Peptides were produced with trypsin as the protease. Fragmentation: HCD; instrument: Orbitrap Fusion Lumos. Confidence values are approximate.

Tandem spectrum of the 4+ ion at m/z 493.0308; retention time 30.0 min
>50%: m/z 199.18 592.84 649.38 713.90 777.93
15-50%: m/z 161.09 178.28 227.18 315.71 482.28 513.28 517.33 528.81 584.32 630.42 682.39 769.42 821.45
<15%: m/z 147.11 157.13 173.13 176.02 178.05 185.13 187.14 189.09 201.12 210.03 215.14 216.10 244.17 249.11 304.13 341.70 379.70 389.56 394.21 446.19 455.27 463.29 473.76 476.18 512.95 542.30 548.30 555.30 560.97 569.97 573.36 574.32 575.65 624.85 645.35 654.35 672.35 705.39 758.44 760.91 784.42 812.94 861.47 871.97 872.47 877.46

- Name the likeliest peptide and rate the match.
  LLTSQELQMQRQIRPK (prob. 0.99)

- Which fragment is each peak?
  199.18 = a2, 592.84 = y9^2+, 713.90 = y11^2+, 649.38 = y10^2+, 777.93 = y12^2+, 821.45 = y13^2+, 528.81 = y8^2+, 227.18 = b2, 769.42 = y12-17^2+, 584.32 = y9-17^2+, 161.09 = int TS-28, 705.39 = y11-17^2+, 812.94 = y13-17^2+, 189.09 = int TS, 147.11 = y1, 654.35 = b6-18, 216.10 = int SQ, 872.47 = y14^2+ isotope, 463.29 = y7^2+, 187.14 = int LT-28, 215.14 = int LT, 244.17 = y2, 871.97 = y14^2+, 672.35 = b6, 446.19 = int TSQE

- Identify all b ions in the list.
  b2 and b6.

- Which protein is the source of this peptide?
  Probable helicase senataxin (SETX, Q7Z333, Homo sapiens), residues 1342 to 1357.

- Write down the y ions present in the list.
  y1, y2, y7, y8, y9, y10, y11, y12, y13 and y14.